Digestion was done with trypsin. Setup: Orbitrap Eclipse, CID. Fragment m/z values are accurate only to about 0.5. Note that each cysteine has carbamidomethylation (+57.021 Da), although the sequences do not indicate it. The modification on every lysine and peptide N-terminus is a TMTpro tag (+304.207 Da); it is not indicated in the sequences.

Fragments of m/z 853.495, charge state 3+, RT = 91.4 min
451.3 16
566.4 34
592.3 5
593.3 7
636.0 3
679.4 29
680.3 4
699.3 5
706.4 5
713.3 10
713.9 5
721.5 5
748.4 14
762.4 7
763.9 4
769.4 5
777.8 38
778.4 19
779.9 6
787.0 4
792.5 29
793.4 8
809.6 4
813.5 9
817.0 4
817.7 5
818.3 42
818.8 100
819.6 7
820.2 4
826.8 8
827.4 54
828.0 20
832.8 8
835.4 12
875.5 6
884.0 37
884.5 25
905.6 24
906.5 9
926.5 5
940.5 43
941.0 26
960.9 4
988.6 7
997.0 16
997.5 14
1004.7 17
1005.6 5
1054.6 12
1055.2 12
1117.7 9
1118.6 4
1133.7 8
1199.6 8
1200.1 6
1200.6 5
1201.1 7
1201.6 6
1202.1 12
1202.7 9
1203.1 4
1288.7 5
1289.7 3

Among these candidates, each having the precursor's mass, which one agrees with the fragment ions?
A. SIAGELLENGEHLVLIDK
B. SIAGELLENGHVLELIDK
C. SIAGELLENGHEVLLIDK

SIAGELLENGHEVLLIDK, listed as C.

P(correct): 99%
Annotated peaks: 451.3 [y1] | 566.4 [y2] | 679.4 [y3] | 792.5 [y4] | 905.6 [y5] | 1004.7 [y6] | 1133.7 [y7] | 721.5 [y10²⁺] | 762.4 [b5] | 875.5 [b6] | 988.6 [b7] | 1117.7 [b8] | 1288.7 [b10] | 713.3 [b11²⁺] | 777.8 [b12²⁺] | 827.4 [b13²⁺] | 884.0 [b14²⁺] | 940.5 [b15²⁺] | 997.0 [b16²⁺] | 1054.6 [b17²⁺] | 818.3 [b13-H2O²⁺] | 680.3 [y3+i] | 793.4 [y4+i] | 906.5 [y5+i] | 1005.6 [y6+i] | 1118.6 [b8+i] | 1289.7 [b10+i]